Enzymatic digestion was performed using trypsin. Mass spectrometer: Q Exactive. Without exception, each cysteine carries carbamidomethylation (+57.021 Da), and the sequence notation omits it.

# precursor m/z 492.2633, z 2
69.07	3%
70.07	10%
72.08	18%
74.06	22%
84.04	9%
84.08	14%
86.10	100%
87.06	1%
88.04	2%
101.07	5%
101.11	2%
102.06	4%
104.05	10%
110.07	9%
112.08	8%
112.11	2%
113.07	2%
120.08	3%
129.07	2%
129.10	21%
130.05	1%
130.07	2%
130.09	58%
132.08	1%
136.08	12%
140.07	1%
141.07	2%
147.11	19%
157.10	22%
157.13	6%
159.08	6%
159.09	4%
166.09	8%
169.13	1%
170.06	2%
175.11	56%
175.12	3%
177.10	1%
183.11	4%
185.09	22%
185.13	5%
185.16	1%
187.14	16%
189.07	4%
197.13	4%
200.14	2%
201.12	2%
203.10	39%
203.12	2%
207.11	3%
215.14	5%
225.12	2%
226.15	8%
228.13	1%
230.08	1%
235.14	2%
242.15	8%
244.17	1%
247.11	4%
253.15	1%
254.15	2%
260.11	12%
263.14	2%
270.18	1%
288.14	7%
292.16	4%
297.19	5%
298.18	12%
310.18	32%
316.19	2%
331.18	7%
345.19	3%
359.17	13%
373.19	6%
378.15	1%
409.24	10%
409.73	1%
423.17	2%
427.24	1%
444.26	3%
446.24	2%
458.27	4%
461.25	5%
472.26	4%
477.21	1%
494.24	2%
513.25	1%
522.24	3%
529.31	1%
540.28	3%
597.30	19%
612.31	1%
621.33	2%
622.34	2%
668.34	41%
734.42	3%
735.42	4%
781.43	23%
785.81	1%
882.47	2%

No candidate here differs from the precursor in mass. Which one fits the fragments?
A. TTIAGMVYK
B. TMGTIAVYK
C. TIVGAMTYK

Answer A: TTIAGMVYK. Number of matched b and y ions: 10 for A, 5 for B and 4 for C.

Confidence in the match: near certain, 99%
Annotation: [(147.11, "y1"), (310.18, "y2"), (409.24, "y3"), (540.28, "y4"), (597.30, "y5"), (668.34, "y6"), (781.43, "y7"), (882.47, "y8"), (203.10, "b2"), (316.19, "b3"), (129.10, "y1-H2O"), (130.09, "y1-NH3"), (292.16, "y2-H2O"), (185.09, "b2-H2O"), (298.18, "b3-H2O"), (74.06, "a1"), (175.11, "a2"), (101.07, "int(AG-CO)"), (129.07, "int(AG)"), (157.13, "int(IA-CO)"), (185.13, "int(IA)"), (187.14, "int(TI-CO)"), (189.07, "int(GM)"), (197.13, "int(TI-H2O)"), (215.14, "int(TI)"), (235.14, "int(VY-CO)"), (242.15, "int(IAG)"), (260.11, "int(AGM)"), (263.14, "int(VY)"), (288.14, "int(GMV)"), (359.17, "int(AGMV)"), (373.19, "int(IAGM)"), (72.08, "Imm-V"), (84.08, "Imm-K-NH3"), (86.10, "Imm-L/I"), (101.11, "Imm-K"), (104.05, "Imm-M"), (136.08, "Imm-Y")]